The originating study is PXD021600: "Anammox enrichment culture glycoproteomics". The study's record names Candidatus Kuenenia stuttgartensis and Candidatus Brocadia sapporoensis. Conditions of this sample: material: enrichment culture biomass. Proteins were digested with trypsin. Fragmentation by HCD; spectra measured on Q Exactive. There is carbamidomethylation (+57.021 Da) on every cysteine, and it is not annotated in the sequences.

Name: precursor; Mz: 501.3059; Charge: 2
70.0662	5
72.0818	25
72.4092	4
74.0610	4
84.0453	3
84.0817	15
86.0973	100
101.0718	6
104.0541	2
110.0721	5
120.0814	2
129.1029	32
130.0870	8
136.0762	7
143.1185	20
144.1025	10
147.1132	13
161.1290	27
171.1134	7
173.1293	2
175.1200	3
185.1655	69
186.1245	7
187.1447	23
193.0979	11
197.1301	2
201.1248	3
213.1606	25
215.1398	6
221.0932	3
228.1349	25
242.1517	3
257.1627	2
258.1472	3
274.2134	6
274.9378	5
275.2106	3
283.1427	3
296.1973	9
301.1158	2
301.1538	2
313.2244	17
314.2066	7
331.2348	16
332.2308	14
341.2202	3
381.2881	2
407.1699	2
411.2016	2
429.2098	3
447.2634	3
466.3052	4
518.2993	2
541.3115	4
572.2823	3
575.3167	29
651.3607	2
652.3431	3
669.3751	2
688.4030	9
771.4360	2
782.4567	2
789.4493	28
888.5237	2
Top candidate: LVTIGAN[Deamidated]GKK
How sure: very high, 99%
Runners-up: nothing close
Calculated mass: 1000.5917 Da
Error: +5.5 ppm
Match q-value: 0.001
Measured neutral mass: 1000.597 Da
What each peak is:
  147.1132 y1+
  275.2106 y2+
  332.2308 y3+
  447.2634 y4+
  518.2993 y5+
  575.3167 y6+
  688.4030 y7+
  789.4493 y8+
  888.5237 y9+
  213.1606 b2+
  314.2066 b3+
  129.1029 y1-H2O+
  130.0870 y1-NH3+
  771.4360 y8-H2O+
  296.1973 b3-H2O+
  466.3052 b5-H2O+
  185.1655 a2+
  143.1185 internal IG-CO
  171.1134 internal IG
  173.1293 internal VT-CO
  186.1245 internal GK
  187.1447 internal TI-CO
  197.1301 internal TI-H2O
  201.1248 internal VT
  215.1398 internal TI
  242.1517 internal IGA
  301.1158 internal GAN[Deamidated]G
  301.1538 internal N[Deamidated]GK
  72.0818 Imm-V
  74.0610 Imm-T
  84.0817 Imm-K-NH3
  86.0973 Imm-L/I